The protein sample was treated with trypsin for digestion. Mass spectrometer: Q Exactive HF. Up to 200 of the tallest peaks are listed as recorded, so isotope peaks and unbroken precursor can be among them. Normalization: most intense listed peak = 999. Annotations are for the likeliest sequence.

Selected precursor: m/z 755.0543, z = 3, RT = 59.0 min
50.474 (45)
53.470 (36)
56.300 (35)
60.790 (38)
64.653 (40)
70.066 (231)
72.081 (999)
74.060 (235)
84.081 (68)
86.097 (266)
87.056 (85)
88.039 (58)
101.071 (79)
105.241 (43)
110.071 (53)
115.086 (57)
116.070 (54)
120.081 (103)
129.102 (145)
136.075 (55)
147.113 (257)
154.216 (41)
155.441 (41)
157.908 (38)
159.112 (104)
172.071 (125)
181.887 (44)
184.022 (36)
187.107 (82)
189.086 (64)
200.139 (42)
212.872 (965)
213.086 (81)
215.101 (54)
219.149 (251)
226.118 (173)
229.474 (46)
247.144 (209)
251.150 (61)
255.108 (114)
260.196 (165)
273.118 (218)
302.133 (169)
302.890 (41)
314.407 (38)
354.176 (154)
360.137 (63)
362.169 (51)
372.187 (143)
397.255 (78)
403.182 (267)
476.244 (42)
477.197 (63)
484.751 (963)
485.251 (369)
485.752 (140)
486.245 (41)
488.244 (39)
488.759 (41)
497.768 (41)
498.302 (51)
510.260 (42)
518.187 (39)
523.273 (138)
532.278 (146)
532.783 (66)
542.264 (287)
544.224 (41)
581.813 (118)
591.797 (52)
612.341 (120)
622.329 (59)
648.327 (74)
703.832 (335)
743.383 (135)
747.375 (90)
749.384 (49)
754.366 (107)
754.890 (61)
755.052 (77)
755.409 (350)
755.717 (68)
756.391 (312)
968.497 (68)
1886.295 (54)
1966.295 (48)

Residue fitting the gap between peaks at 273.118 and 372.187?
The residue matching the gap of 99.069 is valine (V), residue mass 99.068.

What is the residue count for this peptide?
21 residues long.

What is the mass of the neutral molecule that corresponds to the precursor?
2262.141 Da, calculated as (m/z − 1.00728) × 3.

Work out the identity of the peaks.
y1+ 147.113
y1++ 74.060
y2+ 260.196
y3+ 397.255
y4+ 498.302
y5+ 612.341
y6+ 743.383
y8+ 968.497
y8++ 484.751
y9++ 542.264
y10++ 591.797
b2+ 172.071
b3+ 273.118
b4+ 372.187
b6+ 622.329
b10++ 497.768
b13++ 648.327
y1-H2O+ 129.102
b3-H2O+ 255.108
b4-H2O+ 354.176
b10-H2O++ 488.759
b11-H2O++ 532.278
b12-H2O++ 581.813
a1+ 87.056
prec-NH3+++ 749.384
prec+++ 755.052
SV-CO internal 159.112
SV internal 187.107
TS internal 189.086
DP internal 213.086
VD internal 215.101
PQ internal 226.118
IH internal 251.150
SVD internal 302.133
TSVD internal 403.182
immonium P 70.066
immonium V 72.081
immonium K-NH3 84.081
immonium L/I 86.097
immonium D 88.039
immonium Q 101.071
immonium H 110.071
y8++ 13C 485.251
y8++ 13C2 485.752
b11-H2O++ 13C 532.783

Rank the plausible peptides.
{"NGTVIHGTITSVDPQMNTHLK": 0.99}

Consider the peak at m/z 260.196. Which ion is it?
The signal at m/z 260.196 is annotated y2+: the last 2 residues (LK), charge 1+.

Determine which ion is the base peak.
m/z 72.081, ion immonium V, the immonium ion of valine.

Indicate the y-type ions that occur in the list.
y1, y2, y3, y4, y5, y6, y8, y9 and y10.

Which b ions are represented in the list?
b2, b3, b4, b6, b10 and b13.